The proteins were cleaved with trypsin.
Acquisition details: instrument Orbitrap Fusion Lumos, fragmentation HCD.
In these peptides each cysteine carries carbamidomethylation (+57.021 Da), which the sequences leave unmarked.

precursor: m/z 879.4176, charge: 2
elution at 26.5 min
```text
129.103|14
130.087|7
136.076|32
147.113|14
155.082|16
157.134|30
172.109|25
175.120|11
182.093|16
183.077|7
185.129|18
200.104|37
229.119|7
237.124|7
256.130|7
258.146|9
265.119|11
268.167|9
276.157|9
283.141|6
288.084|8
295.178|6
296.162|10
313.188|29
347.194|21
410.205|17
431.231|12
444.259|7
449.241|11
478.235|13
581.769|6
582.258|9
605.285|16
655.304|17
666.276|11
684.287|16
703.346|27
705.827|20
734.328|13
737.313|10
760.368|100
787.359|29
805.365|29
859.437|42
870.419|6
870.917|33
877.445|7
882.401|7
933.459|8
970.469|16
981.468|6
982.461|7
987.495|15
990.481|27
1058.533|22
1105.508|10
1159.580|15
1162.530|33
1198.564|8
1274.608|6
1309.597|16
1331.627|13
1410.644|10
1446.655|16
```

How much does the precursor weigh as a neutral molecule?
The m/z less the proton mass (1.00728), all multiplied by 2, is 1756.821 Da.

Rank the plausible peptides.
AIYTFGDGKAEGNAGMR
How sure: very high

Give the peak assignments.
136.076 is immonium Y; 157.134 is a2; 175.120 is y1; 185.129 is b2; 431.231 is b4-H2O; 449.241 is b4; 581.769 is y12++; 605.285 is y6; 655.304 is y13++; 705.827 is y14++; 734.328 is y7; 787.359 is y15++; 805.365 is y8; 870.419 is p-H2O++; 933.459 is y9; 990.481 is y10; 1105.508 is y11; 1162.530 is y12; 1309.597 is y13; 1410.644 is y14

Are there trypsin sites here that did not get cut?
1, after K9.